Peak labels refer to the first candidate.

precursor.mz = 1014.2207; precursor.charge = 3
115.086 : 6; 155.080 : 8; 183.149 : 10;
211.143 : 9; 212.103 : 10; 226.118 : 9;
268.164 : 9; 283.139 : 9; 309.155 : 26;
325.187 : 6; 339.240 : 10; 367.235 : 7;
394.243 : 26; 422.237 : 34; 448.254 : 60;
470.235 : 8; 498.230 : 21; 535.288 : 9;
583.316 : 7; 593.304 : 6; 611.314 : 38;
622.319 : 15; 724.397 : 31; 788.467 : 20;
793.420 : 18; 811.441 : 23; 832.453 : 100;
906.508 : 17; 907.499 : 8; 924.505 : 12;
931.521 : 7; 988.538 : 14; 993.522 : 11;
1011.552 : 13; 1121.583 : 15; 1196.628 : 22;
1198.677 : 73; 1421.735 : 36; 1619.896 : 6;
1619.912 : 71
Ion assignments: 155.08 is int GP, 183.15 is int LP-CO, 211.14 is int LP, 212.10 is int PN, 226.12 is int PQ, 268.16 is int PLG, 283.14 is int QGP, 309.16 is int PPN, 325.19 is int PNL, 367.24 is int PLGV, 422.24 is int PPNL, 448.25 is y4, 470.24 is a5, 498.23 is b5, 535.29 is y5, 583.32 is a6, 593.30 is b6-H2O, 611.31 is b6, 622.32 is y6, 724.40 is b7, 793.42 is b8-H2O, 832.45 is y8, 906.51 is b9-H2O, 924.51 is b9, 931.52 is y9, 988.54 is y10, 993.52 is b10-H2O, 1011.55 is b10, 1121.58 is b11-H2O, 1196.63 is b12, 1198.68 is y12, 1421.74 is b14, 1619.91 is y16
Possible identities:
1. TSTAHLLSLSQGPQPPNLPLGVPISSPGFK | 99%
PTMs: none; Error: +0.3 ppm; Bond coverage: 14 of 29; Neutral mass: 3039.640 Da; Stretches of unproven order: T1-H5, S8-L9, Q11-G12, P13-Q14, P15-L18, P19-L20, P23-I24, P27-K30

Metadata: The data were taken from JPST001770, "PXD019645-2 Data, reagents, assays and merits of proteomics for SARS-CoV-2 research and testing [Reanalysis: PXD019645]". The protease here was trypsin. The data come from Orbitrap Fusion Lumos.